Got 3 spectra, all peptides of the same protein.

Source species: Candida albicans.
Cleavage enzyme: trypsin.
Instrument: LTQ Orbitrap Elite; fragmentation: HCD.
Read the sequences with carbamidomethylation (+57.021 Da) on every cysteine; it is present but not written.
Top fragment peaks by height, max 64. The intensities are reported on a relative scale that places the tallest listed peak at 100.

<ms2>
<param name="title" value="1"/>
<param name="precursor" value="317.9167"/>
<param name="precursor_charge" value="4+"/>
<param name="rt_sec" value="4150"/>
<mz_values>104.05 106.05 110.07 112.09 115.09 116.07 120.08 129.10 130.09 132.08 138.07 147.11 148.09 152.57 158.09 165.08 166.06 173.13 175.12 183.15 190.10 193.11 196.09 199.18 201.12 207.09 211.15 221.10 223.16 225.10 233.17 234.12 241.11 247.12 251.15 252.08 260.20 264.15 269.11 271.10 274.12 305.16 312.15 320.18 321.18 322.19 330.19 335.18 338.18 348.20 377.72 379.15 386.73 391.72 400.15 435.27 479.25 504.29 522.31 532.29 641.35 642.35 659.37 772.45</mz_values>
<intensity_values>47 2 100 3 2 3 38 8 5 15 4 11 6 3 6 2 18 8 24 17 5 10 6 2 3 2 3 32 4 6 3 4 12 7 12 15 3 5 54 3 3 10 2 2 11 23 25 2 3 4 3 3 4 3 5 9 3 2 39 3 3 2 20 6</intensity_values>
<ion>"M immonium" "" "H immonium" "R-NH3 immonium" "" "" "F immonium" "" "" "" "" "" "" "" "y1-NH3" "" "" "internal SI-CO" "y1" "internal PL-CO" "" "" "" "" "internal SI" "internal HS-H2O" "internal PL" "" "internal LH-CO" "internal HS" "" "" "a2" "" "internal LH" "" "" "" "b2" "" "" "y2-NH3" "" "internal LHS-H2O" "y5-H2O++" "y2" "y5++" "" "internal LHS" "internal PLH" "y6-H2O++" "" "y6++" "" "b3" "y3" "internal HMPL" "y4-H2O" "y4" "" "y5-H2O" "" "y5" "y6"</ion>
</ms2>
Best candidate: MHMPLHSIFR - 99%

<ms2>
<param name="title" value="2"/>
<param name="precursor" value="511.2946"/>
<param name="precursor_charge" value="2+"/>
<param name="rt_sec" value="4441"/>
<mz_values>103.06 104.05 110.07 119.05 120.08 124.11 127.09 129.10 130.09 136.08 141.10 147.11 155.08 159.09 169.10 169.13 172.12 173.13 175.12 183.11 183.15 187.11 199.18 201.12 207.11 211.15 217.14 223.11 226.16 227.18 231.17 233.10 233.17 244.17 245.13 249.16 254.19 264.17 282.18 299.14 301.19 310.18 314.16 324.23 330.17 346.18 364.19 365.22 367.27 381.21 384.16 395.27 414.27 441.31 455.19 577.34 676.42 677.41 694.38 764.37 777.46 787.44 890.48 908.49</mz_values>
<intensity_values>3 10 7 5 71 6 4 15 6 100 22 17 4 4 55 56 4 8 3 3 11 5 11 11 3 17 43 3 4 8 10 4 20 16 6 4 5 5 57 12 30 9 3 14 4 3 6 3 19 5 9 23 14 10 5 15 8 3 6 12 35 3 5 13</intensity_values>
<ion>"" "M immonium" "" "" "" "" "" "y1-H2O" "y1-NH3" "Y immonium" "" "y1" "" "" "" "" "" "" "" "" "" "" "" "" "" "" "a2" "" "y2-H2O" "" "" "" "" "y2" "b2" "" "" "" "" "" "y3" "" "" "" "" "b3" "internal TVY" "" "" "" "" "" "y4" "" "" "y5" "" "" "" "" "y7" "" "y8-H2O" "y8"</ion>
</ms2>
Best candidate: IMTVYLGPK - 99%

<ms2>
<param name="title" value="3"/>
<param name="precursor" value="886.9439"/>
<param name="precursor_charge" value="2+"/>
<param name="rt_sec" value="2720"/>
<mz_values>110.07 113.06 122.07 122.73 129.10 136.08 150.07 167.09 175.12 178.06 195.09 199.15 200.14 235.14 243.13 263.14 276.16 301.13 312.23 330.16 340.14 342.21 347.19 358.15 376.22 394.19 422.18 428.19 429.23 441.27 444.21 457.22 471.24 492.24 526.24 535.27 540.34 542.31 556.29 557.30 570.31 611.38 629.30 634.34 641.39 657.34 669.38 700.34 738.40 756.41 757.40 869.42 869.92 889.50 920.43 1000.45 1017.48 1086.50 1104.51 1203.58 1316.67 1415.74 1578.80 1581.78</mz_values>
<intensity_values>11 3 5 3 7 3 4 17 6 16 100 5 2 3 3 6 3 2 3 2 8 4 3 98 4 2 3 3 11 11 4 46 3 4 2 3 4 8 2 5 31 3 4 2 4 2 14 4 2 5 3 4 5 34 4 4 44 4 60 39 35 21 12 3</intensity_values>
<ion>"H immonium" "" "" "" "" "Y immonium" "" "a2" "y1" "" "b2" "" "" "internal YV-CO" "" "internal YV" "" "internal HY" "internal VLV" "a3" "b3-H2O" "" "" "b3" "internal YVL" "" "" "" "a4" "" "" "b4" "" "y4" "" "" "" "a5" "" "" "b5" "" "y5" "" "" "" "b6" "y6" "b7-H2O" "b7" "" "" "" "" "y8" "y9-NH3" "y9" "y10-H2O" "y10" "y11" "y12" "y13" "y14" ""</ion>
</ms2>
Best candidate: GHYVLVSPGYAHTSER - 99%

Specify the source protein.
Lanosterol 14-alpha demethylase (ERG11, P10613).

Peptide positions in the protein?
IMTVYLGPK (91-99), MHMPLHSIFR (372-381), GHYVLVSPGYAHTSER (399-414).

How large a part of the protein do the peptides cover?
35 out of 528 residues (7%).